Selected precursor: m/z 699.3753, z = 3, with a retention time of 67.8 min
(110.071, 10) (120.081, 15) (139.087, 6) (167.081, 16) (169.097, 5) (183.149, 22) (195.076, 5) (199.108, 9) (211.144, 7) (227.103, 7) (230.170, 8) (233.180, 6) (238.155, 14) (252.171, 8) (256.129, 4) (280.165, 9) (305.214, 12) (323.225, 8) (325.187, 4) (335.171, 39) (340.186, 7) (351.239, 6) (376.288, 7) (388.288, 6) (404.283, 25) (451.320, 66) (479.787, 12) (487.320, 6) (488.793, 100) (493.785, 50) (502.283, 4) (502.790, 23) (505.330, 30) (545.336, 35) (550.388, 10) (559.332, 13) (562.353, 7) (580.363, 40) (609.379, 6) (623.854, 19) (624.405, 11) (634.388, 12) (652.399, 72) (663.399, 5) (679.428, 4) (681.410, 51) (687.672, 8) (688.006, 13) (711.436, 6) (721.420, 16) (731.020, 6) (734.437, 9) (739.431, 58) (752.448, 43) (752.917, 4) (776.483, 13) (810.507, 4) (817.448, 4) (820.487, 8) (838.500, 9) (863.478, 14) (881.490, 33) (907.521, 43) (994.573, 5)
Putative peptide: [TMTpro]-VTFSVS[Phospho]PIEATEK[TMTpro]
Assignment confidence: 0.99
Formula: C79[13C]14H153N16[15N]4O31P | Error: -2.8 ppm | Explained intensity: 57% | Bonds covered: 11 of 12 | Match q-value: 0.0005 | Observed mass: 2095.104 Da | Residues whose order the peaks leave open: S6-P7
Fragment matches: 120.081 (imm F) | 183.149 (internal-PI-CO) | 211.144 (internal-PI) | 305.214 (cleaved tag) | 340.186 (internal-PIE) | 376.288 (a1+) | 404.283 (b1+) | 451.320 (y1+) | 487.320 (b2-H2O+) | 505.330 (b2+) | 562.353 (y2-H2O+) | 580.363 (y2+) | 624.405 (a3+) | 634.388 (b3-H2O+) | 652.399 (b3+) | 663.399 (y3-H2O+) | 681.410 (y3+) | 711.436 (a4+) | 721.420 (b4-H2O+) | 734.437 (y4-H2O+) | 739.431 (b4+) | 752.448 (y4+) | 810.507 (a5+) | 820.487 (b5-H2O+) | 838.500 (b5+) | 863.478 (y5-H2O+) | 881.490 (y5+) | 907.521 (b6-H3PO4+) | 994.573 (y6+)

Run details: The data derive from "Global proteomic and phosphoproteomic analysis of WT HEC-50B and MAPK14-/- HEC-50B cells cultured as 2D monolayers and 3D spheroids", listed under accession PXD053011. The sample derives from Homo sapiens. Digested with trypsin. How were the spectra acquired? On Orbitrap Exploris 480, using HCD.